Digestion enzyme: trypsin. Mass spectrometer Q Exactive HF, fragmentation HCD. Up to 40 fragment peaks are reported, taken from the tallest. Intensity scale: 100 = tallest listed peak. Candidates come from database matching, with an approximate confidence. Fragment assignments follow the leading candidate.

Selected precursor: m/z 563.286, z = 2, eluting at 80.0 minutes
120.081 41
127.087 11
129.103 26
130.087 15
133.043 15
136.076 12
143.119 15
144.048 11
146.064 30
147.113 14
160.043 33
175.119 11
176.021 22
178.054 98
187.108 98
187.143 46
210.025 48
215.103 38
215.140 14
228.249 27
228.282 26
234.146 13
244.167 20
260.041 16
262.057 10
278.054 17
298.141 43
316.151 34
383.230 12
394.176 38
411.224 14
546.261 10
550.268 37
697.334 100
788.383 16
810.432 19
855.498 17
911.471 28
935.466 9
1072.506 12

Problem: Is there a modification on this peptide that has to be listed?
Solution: Yes. To be listed: carbamidomethylation on C8.

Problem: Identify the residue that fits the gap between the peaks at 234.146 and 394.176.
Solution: The observed gap, 160.030, agrees with the residue mass of cysteine (C) with carbamidomethylation, 160.031.

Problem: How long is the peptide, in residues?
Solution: Residues: 10.

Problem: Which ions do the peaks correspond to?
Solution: 147.11 is y1 | 234.15 is y2 | 394.18 is y3 | 550.27 is y5 | 697.33 is y6 | 810.43 is y7 | 911.47 is y8 | 215.10 is b2 | 316.15 is b3 | 129.10 is y1-18 | 130.09 is y1-17 | 298.14 is b3-18 | 411.22 is b4-18 | 187.11 is a2 | 187.14 is int(TI-28) | 215.14 is int(TI) | 120.08 is immonium F | 133.04 is immonium C(cam)

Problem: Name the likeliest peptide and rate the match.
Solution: DVTIFGVC[+57.0215]SK [0.99]

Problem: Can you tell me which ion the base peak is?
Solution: Peak at m/z 697.334, assigned y6: the last 6 residues (FGVCSK), charge 1+.

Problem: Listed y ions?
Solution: y1, y2, y3, y5, y6, y7 and y8.

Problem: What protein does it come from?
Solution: Synaptic vesicle membrane protein VAT-1 homolog-like (LOC112455602, A0A6J1PVY7, Temnothorax curvispinosus), residues 232 to 241.